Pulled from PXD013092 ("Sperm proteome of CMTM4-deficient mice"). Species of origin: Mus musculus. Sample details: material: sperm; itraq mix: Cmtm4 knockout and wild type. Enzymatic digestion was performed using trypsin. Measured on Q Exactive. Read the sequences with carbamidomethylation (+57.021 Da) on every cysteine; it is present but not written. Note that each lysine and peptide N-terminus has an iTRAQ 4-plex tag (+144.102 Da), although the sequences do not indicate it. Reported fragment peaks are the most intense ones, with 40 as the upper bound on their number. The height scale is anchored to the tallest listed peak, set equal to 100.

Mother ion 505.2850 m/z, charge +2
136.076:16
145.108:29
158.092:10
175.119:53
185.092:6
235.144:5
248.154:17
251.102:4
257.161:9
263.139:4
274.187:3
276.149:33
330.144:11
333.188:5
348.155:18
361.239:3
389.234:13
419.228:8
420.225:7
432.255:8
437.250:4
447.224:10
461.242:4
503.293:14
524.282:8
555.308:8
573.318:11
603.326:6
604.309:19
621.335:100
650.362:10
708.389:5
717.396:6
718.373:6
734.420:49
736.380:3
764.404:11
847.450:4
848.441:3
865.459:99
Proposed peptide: MLPSYVR
Confidence: confident, 99%
Modifications: only the fixed ones
Elemental formula: C43[13C]3H76N11[15N]O11S
Monoisotopic mass: 1008.5548 Da
Explained intensity: 75%
Backbone bonds with an ion: 6 of 6
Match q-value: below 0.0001
Protein match: Hexokinase-1 (Hk1, P17710)
Protein's organism: Mus musculus
Observed mass: 1008.555 Da
Order not fixed by the main ion series: none
Peak assignments: y1 at 175.119, y2 at 274.187, y3 at 437.250, y4 at 524.282, y5 at 621.335, y6 at 734.420, b1 at 276.149, b2 at 389.234, b4 at 573.318, b5 at 736.380, y1-NH3 at 158.092, y2-NH3 at 257.161, y3-NH3 at 420.225, y5-H2O at 603.326, y5-NH3 at 604.309, y6-NH3 at 717.396, b4-H2O at 555.308, b5-H2O at 718.373, a1 at 248.154, a2 at 361.239, a5 at 708.389, internal-PS at 185.092, internal-YV-CO at 235.144, internal-SY at 251.102, internal-YV at 263.139, internal-PSY-H2O at 330.144, internal-PSY at 348.155, internal-PSYV at 447.224, internal-LPSY at 461.242, imm Y at 136.076, cleaved tag at 145.108